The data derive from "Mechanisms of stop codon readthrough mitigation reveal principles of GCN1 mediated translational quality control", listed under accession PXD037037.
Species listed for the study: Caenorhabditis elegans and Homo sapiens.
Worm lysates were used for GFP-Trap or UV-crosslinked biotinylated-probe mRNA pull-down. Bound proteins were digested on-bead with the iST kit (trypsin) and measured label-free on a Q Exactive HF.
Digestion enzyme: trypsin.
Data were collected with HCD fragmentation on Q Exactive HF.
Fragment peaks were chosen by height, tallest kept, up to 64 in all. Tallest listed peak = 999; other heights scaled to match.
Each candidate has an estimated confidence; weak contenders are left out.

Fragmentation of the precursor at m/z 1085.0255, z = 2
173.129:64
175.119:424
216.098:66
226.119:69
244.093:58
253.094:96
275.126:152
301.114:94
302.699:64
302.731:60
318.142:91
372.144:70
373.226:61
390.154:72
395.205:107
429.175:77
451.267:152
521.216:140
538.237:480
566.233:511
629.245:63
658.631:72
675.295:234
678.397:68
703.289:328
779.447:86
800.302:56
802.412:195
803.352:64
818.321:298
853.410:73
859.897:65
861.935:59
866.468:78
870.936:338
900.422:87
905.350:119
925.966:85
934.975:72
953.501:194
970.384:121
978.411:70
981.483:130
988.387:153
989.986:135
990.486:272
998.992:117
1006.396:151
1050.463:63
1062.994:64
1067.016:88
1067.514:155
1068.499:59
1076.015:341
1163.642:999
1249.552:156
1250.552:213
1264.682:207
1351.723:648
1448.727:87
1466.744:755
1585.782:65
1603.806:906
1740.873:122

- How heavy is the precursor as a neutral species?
  Using (m/z − 1.00728) × 2, the mass is 2168.036 Da.

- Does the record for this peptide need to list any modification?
  No, there is none to report.

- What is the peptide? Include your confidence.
  GDQQHHDSTPLSSTNLYIR - 99%

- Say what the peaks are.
  y1 175.12
int(TN) 216.10
int(DQ) 244.09
int(HD) 253.09
int(HH) 275.13
b3 301.11
int(HHD) 390.15
b4 429.18
y3 451.27
a5 538.24
b5 566.23
a6 675.30
y5 678.40
b6 703.29
y6 779.45
b7-H2O 800.30
y14^2+ 802.41
b15^2+ 803.35
b7 818.32
b16^2+ 859.90
y15-H2O^2+ 861.94
y7 866.47
y15^2+ 870.94
b8 905.35
y16-H2O^2+ 925.97
y16^2+ 934.98
y8 953.50
b9-H2O 988.39
y17-H2O^2+ 989.99
y17-NH3^2+ 990.49
y17^2+ 998.99
b9 1006.40
precursor-H2O^2+ 1076.02
y10 1163.64
y11 1264.68
y12 1351.72
y13-H2O 1448.73
y13 1466.74
y14-H2O 1585.78
y14 1603.81
y15 1740.87